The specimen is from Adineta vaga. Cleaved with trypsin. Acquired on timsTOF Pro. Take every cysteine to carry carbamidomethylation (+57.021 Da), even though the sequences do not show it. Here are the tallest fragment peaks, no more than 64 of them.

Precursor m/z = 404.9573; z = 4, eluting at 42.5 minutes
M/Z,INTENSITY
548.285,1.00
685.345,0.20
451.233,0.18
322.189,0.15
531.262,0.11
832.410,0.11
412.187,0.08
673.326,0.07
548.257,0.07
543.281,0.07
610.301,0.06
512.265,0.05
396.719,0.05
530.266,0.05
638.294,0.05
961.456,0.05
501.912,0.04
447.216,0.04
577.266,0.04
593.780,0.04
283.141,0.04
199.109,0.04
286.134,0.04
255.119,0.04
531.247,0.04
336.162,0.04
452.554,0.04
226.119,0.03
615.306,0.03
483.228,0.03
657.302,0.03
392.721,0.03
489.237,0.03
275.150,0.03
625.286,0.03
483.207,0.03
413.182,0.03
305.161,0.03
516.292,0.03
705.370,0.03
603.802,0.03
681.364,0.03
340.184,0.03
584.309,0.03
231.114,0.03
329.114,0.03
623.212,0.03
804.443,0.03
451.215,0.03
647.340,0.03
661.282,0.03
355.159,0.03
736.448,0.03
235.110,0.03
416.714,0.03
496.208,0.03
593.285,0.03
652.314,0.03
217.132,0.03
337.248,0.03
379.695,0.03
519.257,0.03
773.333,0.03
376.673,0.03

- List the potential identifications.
    LGDKEIEFHPEFR - 0.99

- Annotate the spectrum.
  199.109 b4-NH3++, 226.119 y3++, 286.134 b3, 305.161 y2-NH3, 322.189 y2, 416.714 y6++, 451.233 y3, 501.912 y12+++, 530.266 y4-H2O, 531.262 y4-NH3, 543.281 b5, 548.285 y4, 593.285 y9-H2O++, 593.780 y9-NH3++, 685.345 y5, 832.410 y6, 961.456 y7

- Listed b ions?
  b3 and b5.

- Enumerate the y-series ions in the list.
  y2, y3, y4, y5, y6, y7 and y12.